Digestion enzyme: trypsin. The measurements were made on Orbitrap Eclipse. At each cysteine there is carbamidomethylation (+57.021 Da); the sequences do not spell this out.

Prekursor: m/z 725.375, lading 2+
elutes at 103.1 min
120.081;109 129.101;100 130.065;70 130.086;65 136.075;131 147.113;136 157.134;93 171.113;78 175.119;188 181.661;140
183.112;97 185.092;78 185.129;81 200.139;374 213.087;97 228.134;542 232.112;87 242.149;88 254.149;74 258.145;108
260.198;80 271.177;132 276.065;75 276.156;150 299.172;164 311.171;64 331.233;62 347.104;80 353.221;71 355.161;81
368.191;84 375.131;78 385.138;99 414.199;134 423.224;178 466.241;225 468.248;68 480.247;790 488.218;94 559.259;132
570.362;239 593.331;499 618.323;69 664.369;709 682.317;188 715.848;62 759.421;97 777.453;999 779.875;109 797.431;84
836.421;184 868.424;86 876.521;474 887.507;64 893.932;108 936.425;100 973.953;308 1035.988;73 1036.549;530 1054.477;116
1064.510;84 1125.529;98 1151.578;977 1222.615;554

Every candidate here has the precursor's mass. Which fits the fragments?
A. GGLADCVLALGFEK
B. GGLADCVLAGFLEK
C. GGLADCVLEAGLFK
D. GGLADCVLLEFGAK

A fits best. b and y ion matches: 14 for A, 12 for B, 10 for C and 10 for D.

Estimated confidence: very strong
Peak annotations:
120.081	imm(F)
129.101	y1-H2O
130.086	y1-NH3
147.113	y1
157.134	LA-CO internal
171.113	GL internal
185.129	LA internal
200.139	a3
228.134	b3
242.149	GLA internal
258.145	y2-H2O
271.177	a4
276.065	DC internal
276.156	y2
299.172	b4
347.104	ADC internal
375.131	DCV internal
414.199	b5
423.224	y3
480.247	y4
488.218	DCVL internal
593.331	y5
664.369	y6
777.453	y7
876.521	y8
1036.549	y9
1151.578	y10
1222.615	y11